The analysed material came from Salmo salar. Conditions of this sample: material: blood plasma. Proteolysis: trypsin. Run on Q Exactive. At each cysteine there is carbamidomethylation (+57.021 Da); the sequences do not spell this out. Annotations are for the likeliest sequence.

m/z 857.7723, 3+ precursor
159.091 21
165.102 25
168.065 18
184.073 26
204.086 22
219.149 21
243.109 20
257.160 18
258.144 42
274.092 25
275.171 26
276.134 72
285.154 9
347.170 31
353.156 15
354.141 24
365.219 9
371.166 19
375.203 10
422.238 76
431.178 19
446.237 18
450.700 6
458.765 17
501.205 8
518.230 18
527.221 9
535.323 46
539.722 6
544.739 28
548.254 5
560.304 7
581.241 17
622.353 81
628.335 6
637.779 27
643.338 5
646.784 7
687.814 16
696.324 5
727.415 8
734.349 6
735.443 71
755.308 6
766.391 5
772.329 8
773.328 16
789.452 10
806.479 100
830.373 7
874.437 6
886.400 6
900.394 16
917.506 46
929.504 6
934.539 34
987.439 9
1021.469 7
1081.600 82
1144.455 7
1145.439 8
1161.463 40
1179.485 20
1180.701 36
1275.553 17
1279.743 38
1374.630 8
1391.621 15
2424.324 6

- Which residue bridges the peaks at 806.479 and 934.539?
  The gap is 128.060, which matches glutamine (Q), residue mass 128.059.

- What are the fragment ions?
  b3+ (243.109); y2-H2O+ (257.160); y2-NH3+ (258.144); y2+ (275.171); QF internal (276.134); FQA internal (347.170); b4-H2O+ (353.156); b4-NH3+ (354.141); b4+ (371.166); VFQ internal (375.203); y3+ (422.238); VFQA internal (446.237); y8-H2O++ (458.765); b5-NH3+ (501.205); b5+ (518.230); y4+ (535.323); y5+ (622.353); y6+ (735.443); b8-H2O+ (772.329); b8-NH3+ (773.328); y7-NH3+ (789.452); y7+ (806.479); b9-H2O+ (900.394); y8-NH3+ (917.506); y8+ (934.539); y9+ (1081.600); b11-H2O+ (1161.463); b11+ (1179.485); b12-NH3+ (1275.553); y11+ (1279.743); b13+ (1391.621)

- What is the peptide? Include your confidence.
  ANGQFGNTQCTIVVFQALSLFQK 99%